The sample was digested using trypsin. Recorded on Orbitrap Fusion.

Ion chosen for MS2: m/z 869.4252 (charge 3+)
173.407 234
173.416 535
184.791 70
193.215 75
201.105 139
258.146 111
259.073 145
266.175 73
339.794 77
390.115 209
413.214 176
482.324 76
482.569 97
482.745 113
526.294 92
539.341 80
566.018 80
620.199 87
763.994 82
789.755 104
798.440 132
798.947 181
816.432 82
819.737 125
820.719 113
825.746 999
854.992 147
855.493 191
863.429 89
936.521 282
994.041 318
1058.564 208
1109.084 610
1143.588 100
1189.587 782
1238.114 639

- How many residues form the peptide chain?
  Number of residues: 21.

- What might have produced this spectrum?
  1. MPC[Carboxymethyl]TEDYLSLILNRLC[Carboxymethyl]VLHEK | almost certain

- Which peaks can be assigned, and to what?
  413.214 y3
526.294 y4
798.440 y13^2
854.992 y14^2
936.521 y15^2
994.041 y16^2
1058.564 y17^2
1109.084 y18^2
1189.587 y19^2
1238.114 y20^2
825.746 y20^3
390.115 b3
620.199 b5
258.146 y2-18
201.105 a2
863.429 parent-18^3
259.073 internal-PC[Carboxymethyl]
798.947 y13^2 isotope
855.493 y14^2 isotope